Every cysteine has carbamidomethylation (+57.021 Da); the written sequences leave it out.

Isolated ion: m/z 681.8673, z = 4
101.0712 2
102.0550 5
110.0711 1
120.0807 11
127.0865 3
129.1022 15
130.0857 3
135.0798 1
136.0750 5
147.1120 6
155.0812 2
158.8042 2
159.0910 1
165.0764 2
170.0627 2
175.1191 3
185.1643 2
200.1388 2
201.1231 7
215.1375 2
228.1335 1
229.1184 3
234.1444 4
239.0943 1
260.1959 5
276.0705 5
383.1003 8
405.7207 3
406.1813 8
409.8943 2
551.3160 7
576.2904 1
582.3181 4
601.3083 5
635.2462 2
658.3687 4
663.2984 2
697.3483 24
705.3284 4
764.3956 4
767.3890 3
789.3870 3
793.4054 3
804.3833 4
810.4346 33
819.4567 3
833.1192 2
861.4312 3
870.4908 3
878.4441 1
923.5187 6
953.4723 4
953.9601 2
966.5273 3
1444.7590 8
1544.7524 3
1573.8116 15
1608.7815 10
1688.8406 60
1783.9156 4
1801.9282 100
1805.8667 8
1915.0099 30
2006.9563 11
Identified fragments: 1801.9282 -> y16 | 1688.8406 -> y15 | 810.4346 -> b7 | 1915.0099 -> y17 | 697.3483 -> b6 | 1573.8116 -> y14 | 129.1022 -> y1-H2O | 120.0807 -> F immonium | 1444.7590 -> y13 | 551.3160 -> y5 | 201.1231 -> a2 | 923.5187 -> b8 | 147.1120 -> y1 | 601.3083 -> y16^3 | 102.0550 -> E immonium | 234.1444 -> y2 | 1783.9156 -> y16-H2O | 658.3687 -> y12^2 | 130.0857 -> y1-NH3 | 793.4054 -> b21^3 | 405.7207 -> b7^2 | 767.3890 -> y7 | 229.1184 -> b2 | 200.1388 -> int NI-CO | 215.1375 -> int LT | 228.1335 -> int NI | 110.0711 -> H immonium
Best match: DLKPENILLDEEGHIKLTDFGLSK
Probability: 50%
Other possibilities: DLKPENILLDEEGHIKITDFGLSK [50%]
Neutral mass: 2723.440 Da

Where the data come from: The specimen is from Homo sapiens. The study identifies interaction partners of the ER protein PDZD8 and of Protrudin (ZFYVE27) to characterise an ER–late endosome membrane contact site. Endogenous proteins were immunoprecipitated from crosslinked HCT116 cells with anti-PDZD8 or anti-Protrudin antibodies, or without antibody as control, in three biological replicates each, and analysed by label-free mass spectrometry. Conditions of this sample: strain: HCT116; material: cells; treatment: DSP crosslinking; extract: immunoprecipitation, on-bead tryptic digest. Protease for the digest: trypsin. Measurements were performed with Q Exactive Plus as the instrument. Peaks come from MaxQuant's processed lists, in which most multiply charged fragments are given as 1+.